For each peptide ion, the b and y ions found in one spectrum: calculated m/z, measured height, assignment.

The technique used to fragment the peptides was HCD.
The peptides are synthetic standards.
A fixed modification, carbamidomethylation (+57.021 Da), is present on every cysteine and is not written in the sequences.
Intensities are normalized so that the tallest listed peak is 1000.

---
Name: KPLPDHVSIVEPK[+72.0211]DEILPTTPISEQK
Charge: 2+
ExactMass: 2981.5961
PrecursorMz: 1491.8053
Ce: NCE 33
mz: [491.246, 551.319, 701.383, 787.446, 802.430, 935.501, 987.562, 1000.531, 1086.631, 1113.615, 1215.673, 1355.742, 1767.938, 1983.080]
intensity: [334, 162, 862, 169, 176, 227, 123, 1000, 180, 203, 479, 145, 127, 279]
ann: ["y4", "b5", "y6", "b7", "y7", "b16 2+", "b9", "y9", "b10", "y10", "b11", "y12", "y15", "b17"]

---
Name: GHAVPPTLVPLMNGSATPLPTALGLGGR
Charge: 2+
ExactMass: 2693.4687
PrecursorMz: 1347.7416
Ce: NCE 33
mz: [175.119, 195.088, 266.125, 289.162, 365.193, 459.267, 773.430, 841.489, 872.499, 1051.626, 1165.649, 1367.764, 1481.807, 1822.984]
intensity: [183, 418, 1000, 38, 294, 71, 44, 133, 59, 190, 45, 83, 93, 300]
ann: ["y1", "b2", "b3", "y3", "b4", "y5", "b8", "y9", "b9", "y11", "y24 2+", "y15", "y16", "y19"]

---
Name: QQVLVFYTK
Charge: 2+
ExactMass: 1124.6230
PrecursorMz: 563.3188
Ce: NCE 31
mz: [147.113, 248.160, 257.124, 356.193, 385.726, 411.224, 469.277, 558.292, 568.345, 657.361, 715.414, 770.445, 869.513, 878.477, 979.525, 997.572]
intensity: [849, 793, 265, 119, 2, 736, 28, 1000, 26, 724, 12, 875, 456, 11, 20, 63]
ann: ["y1", "y2", "b2", "b3", "y6 2+", "y3", "b4", "y4", "b5", "y5", "b6", "y6", "y7", "b7", "b8", "y8"]

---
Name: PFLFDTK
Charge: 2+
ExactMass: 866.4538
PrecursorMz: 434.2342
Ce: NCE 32
mz: [147.113, 245.128, 248.160, 358.213, 363.187, 385.708, 505.281, 510.256, 620.308, 623.340, 770.408]
intensity: [265, 606, 1000, 135, 142, 2, 34, 152, 68, 238, 95]
ann: ["y1", "b2", "y2", "b3", "y3", "y6 2+", "b4", "y4", "b5", "y5", "y6"]

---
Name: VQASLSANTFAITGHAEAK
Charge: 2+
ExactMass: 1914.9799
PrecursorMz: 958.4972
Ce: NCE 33
mz: [147.113, 218.150, 228.134, 299.171, 347.193, 386.203, 418.230, 499.287, 555.289, 586.320, 612.310, 713.358, 826.442, 897.479, 1044.547, 1145.595, 1259.638, 1330.675, 1417.707, 1530.791, 1617.823, 1688.860]
intensity: [91, 126, 1000, 413, 50, 219, 187, 58, 266, 388, 334, 735, 348, 387, 325, 334, 474, 415, 848, 194, 223, 311]
ann: ["y1", "y2", "b2", "b3", "y3", "b4", "y4", "b5", "y5", "b6", "y6", "y7", "y8", "y9", "y10", "y11", "y12", "y13", "y14", "y15", "y16", "y17"]

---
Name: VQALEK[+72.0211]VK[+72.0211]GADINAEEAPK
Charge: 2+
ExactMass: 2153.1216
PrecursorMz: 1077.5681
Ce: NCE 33
mz: [147.113, 228.134, 244.166, 299.171, 315.203, 412.255, 444.245, 541.298, 573.288, 642.346, 644.325, 741.414, 758.368, 840.483, 871.452, 986.479, 1057.516, 1114.537, 1314.654, 1413.722, 1613.838, 1742.881]
intensity: [137, 501, 437, 557, 221, 176, 136, 113, 120, 90, 129, 234, 234, 121, 183, 138, 128, 1000, 787, 304, 186, 121]
ann: ["y1", "b2", "y2", "b3", "y3", "b4", "y4", "b5", "y5", "b11 2+", "y6", "b6", "y7", "b7", "y8", "y9", "y10", "y11", "y12", "y13", "y14", "y15"]

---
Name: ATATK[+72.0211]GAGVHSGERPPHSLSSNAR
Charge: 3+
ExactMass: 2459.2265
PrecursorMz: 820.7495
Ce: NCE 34
mz: [173.092, 175.119, 345.177, 533.275, 611.326, 704.358, 730.373, 734.379, 747.874, 816.404, 865.938, 894.448, 929.967, 958.478, 1058.536, 1065.544, 1109.060, 1110.554, 1144.578]
intensity: [102, 100, 45, 47, 61, 110, 52, 98, 217, 410, 62, 359, 305, 1000, 359, 123, 153, 82, 155]
ann: ["b2", "y1", "b4", "y10 2+", "y11 2+", "y13 2+", "b8", "y7", "y14 2+", "y15 2+", "y16 2+", "y17 2+", "y18 2+", "y19 2+", "y20 2+", "y10", "y21 2+", "b12", "y22 2+"]